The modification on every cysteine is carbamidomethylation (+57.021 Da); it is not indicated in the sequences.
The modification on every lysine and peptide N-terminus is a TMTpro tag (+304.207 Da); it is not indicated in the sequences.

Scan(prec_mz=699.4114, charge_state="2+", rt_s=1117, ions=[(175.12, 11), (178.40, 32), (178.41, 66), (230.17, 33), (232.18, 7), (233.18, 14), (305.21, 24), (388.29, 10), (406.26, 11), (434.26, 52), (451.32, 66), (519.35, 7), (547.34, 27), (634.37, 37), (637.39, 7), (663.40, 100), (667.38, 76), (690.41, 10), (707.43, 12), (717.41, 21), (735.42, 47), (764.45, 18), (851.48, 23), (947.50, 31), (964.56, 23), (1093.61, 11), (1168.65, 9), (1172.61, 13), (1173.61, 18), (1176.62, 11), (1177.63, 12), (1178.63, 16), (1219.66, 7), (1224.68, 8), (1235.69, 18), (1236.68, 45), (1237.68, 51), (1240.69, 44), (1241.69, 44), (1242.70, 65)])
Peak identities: {"451.32": "y1", "663.40": "y3", "764.45": "y4", "851.48": "y5", "964.56": "y6", "434.26": "b1", "547.34": "b2", "634.37": "b3", "735.42": "b4", "947.50": "b6", "717.41": "b4-H2O", "406.26": "a1", "519.35": "a2", "707.43": "a4", "690.41": "precursor-H2O++", "305.21": "whole tag"}
Interpretation: ELSTPDK
Confidence: confident
PTMs: only the fixed ones
Molecular formula: C49[13C]14H106N10[15N]4O20
Intensity explained: 45%
Source protein: Pleckstrin homology domain-containing family A member 6 (PLEKHA6, Q9Y2H5)
Precursor neutral mass: 1396.808 Da

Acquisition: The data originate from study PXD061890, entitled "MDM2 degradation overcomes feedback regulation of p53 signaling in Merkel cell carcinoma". Source organism: Homo sapiens. Protein digestion was performed with trypsin. Spectra were acquired by HCD fragmentation; the instrument was Orbitrap Fusion Lumos.